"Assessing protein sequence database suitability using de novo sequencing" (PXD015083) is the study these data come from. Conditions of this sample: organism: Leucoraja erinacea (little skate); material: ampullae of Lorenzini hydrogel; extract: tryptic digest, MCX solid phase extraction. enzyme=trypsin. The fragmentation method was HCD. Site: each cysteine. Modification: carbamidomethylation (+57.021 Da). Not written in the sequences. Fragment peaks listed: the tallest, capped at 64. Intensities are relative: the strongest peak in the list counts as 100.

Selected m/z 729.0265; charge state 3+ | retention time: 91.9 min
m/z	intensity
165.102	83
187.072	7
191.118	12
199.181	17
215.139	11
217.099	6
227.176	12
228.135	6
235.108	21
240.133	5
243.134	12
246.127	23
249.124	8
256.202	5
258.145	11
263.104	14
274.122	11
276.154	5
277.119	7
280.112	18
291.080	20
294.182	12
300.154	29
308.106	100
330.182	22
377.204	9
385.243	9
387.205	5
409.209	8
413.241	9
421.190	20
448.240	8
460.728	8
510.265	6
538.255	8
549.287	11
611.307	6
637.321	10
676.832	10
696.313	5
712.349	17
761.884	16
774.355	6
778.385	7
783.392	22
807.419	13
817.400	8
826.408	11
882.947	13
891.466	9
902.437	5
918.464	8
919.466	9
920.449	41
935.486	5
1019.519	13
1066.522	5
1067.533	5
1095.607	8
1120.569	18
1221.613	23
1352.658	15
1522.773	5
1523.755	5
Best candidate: FCILEGLMTTVHAYTATQ(+0.98)K
Confidence: 99%
Other contenders: n/a
Mass error: -0.8 ppm
Share of listed intensity explained: 64%
Order not shown by the fragments: F1-C2, G6-L7, Q18-K19
Matched peaks: 308.11 is b2, 920.45 is y8, 300.15 is int(LEG), 246.13 is int(CI-CO), 1221.61 is y11, 783.39 is y7, 235.11 is int(AY), 421.19 is b3, 280.11 is a2, 1120.57 is y10, 199.18 is int(IL-CO), 712.35 is y6, 761.88 is y14 2+, 1352.66 is y12, 1019.52 is y9, 882.95 is y16 2+, 227.18 is int(IL), 243.13 is int(LE), 258.15 is y2-H2O, 549.29 is y5, 274.12 is int(CI), 215.14 is int(LE-CO), 826.41 is y15 2+, 676.83 is y12 2+, 413.24 is int(ILEG), 377.20 is y3, 817.40 is y15-H2O 2+, 448.24 is y4, 460.73 is y8 2+, 187.07 is int(EG), 611.31 is y11 2+, 510.27 is y9 2+, 276.15 is y2, 902.44 is y8-H2O, 387.21 is int(CIL), 1522.77 is y14